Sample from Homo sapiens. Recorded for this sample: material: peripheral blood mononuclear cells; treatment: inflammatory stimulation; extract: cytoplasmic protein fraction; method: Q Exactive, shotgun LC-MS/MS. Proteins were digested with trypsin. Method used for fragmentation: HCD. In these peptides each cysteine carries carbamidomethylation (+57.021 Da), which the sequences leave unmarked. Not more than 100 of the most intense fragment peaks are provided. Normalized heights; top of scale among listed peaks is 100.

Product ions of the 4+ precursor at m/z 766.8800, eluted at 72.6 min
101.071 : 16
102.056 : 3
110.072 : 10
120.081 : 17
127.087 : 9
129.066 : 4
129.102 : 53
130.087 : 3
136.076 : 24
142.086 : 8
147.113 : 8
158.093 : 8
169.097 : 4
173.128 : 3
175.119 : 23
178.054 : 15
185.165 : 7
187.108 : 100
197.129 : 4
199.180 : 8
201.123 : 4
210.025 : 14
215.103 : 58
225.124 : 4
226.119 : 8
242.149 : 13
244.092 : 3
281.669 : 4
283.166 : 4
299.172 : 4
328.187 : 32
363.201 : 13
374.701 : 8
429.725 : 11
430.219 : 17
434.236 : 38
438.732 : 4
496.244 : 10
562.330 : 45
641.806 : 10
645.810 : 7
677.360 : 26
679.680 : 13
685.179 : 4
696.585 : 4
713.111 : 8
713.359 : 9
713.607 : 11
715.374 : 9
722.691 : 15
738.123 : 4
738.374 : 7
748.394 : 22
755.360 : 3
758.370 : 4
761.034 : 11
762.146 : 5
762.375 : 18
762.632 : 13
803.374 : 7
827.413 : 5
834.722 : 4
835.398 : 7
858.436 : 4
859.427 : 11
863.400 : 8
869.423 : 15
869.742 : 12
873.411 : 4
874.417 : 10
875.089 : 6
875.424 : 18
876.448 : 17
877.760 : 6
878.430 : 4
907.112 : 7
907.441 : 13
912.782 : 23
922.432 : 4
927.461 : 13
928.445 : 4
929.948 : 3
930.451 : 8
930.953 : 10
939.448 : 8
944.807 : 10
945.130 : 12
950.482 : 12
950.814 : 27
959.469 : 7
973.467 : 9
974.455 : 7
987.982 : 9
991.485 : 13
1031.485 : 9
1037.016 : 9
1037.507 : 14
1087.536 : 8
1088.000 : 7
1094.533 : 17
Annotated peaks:
- y1, 175.119
- y3, 363.201
- y4, 434.236
- y5, 562.330
- y5²⁺, 281.669
- y6, 677.360
- y7, 748.394
- y7²⁺, 374.701
- y8, 876.448
- y8²⁺, 438.732
- y9, 991.485
- y9²⁺, 496.244
- y17³⁺, 679.680
- y18³⁺, 722.691
- y19³⁺, 761.034
- y22³⁺, 875.089
- y23³⁺, 912.782
- y24³⁺, 950.482
- y24⁴⁺, 713.111
- b2, 215.103
- b3, 328.187
- b14²⁺, 827.413
- b17²⁺, 1037.016
- b18²⁺, 1094.533
- y1-NH3, 158.093
- y8-H2O, 858.436
- y8-NH3, 859.427
- y8-H2O²⁺, 429.725
- y8-NH3²⁺, 430.219
- y9-H2O, 973.467
- y9-NH3, 974.455
- a2, 187.108
- precursor-NH3⁴⁺, 762.375
- internal LQ, 242.149
- internal DQ, 244.092
- imm Q, 101.071
- imm E, 102.056
- imm Y, 136.076
- y24⁴⁺ iso1, 713.359
- y24⁴⁺ iso2, 713.607
- precursor-NH3⁴⁺ iso1, 762.632
- y22³⁺ iso1, 875.424
- y24³⁺ iso1, 950.814
Suggested sequence: DVLLQVDDERRNAEQYKDQADKASTR with an M+1 precursor
Certainty: low, 45%
Not ruled out: DVLLQVDDERRNAEQ(deam)YKDQADKASTR (very low, 35%)
Neutral mass: 3063.491 Da (M+1 peak)